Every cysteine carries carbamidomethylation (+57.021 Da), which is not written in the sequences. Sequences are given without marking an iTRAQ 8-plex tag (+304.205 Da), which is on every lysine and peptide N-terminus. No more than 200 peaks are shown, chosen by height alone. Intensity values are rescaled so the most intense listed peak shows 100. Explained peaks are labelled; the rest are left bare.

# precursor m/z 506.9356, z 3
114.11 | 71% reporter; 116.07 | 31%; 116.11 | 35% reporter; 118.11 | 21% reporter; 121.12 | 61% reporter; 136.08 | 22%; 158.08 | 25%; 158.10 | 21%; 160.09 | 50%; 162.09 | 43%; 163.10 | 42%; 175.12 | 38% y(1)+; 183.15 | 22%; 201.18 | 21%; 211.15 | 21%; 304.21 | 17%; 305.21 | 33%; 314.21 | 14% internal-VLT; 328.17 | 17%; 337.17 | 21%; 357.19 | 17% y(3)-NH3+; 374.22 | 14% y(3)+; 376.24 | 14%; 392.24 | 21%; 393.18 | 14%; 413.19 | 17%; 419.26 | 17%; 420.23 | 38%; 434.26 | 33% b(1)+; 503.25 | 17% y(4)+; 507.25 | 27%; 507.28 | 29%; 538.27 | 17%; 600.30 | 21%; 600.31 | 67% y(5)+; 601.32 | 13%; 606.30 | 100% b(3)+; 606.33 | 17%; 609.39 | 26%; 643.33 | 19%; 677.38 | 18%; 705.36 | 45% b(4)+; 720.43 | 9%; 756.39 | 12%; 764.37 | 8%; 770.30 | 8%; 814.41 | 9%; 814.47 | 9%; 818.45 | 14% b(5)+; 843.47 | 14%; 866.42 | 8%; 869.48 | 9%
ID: EGDVLTPEQAR, high
Calculated mass: 1517.7992 Da | Precursor error: -9.4 ppm | Order taken from the database: G2-D3, Q9-A10

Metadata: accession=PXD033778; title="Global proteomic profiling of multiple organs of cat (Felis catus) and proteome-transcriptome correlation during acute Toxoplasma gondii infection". The material is from Felis catus. The sample: time: 7 days post-infection. The enzyme used for digestion was trypsin. The instrument used was TripleTOF 5600.